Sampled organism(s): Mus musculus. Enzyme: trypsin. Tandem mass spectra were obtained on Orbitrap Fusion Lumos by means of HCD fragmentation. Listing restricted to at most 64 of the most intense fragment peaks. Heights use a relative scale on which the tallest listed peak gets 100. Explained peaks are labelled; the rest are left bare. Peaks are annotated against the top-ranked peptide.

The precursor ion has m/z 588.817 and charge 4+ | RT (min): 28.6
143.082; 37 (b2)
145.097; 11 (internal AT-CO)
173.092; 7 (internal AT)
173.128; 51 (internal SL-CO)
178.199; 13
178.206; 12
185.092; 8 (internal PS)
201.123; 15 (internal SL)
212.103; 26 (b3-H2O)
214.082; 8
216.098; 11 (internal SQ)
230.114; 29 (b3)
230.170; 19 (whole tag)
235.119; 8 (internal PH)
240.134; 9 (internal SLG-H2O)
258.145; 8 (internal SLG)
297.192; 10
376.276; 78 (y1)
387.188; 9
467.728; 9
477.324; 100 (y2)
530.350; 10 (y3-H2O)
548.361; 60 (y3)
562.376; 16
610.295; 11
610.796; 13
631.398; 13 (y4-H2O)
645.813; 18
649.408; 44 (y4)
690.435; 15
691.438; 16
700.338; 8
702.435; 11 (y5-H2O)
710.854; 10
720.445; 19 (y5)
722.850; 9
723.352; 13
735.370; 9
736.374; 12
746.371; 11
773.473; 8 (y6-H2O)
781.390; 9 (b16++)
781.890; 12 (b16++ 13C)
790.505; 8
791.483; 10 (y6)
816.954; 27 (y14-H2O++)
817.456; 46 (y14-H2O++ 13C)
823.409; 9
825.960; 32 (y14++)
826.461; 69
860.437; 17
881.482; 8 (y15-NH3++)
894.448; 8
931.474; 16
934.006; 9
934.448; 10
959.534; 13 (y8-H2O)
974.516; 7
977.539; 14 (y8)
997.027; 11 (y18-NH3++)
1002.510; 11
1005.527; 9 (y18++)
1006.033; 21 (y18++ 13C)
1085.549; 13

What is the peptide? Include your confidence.
AASLGSSQPSRPHVGEAATATK(+229.16)
Certainty: high, 99%

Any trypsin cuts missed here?
No site was missed.